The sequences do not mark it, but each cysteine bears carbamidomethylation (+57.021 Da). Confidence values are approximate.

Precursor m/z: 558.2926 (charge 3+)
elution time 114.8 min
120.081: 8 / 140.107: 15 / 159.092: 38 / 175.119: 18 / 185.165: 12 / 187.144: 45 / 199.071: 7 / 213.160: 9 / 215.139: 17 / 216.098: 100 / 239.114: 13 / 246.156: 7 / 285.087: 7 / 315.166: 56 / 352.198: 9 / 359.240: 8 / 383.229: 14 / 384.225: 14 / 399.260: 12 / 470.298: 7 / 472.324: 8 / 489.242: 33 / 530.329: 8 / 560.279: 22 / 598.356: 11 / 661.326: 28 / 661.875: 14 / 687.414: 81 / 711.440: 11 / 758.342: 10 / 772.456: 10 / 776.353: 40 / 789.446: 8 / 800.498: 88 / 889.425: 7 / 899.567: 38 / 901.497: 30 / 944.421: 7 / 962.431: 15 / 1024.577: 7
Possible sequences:
1. TIK(+56.03)AQIWDTAGQER, 0.90
Modified residues: propionylation on K3; Chemical formula: C73H117N21O24; Mass error: -1.2 ppm; Intensity explained: 37%; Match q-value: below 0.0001; Precursor neutral mass: 1671.856 Da; Stretches of unproven order: T1-I2, G11-E13
Annotated peaks:
| m/z | ion |
|---|---|
| 175.119 | y(1) +R |
| 489.242 | y(4) +GQE |
| 560.279 | y(5) +A |
| 661.326 | y(6) +T |
| 776.353 | y(7) +D |
| 962.431 | y(8) +W |
| 215.139 | b(2) +TI |
| 399.260 | b(3) +K(+56.03) |
| 470.298 | b(4) +A |
| 598.356 | b(5) +Q |
| 711.440 | b(6) +I |
| 758.342 | y(7)-H2O |
| 944.421 | y(8)-H2O |
| 187.144 | a(2) |
| 384.225 | int(K(+56.03)AQ) |
| 159.092 | imm. W |

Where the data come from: Species in the dataset: Escherichia coli and Homo sapiens. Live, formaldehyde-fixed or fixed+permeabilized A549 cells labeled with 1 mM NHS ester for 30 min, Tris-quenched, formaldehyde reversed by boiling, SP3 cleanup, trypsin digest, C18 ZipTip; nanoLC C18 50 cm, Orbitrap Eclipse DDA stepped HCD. Proteolytic enzyme: trypsin. Spectra were recorded on Orbitrap Eclipse using HCD fragmentation.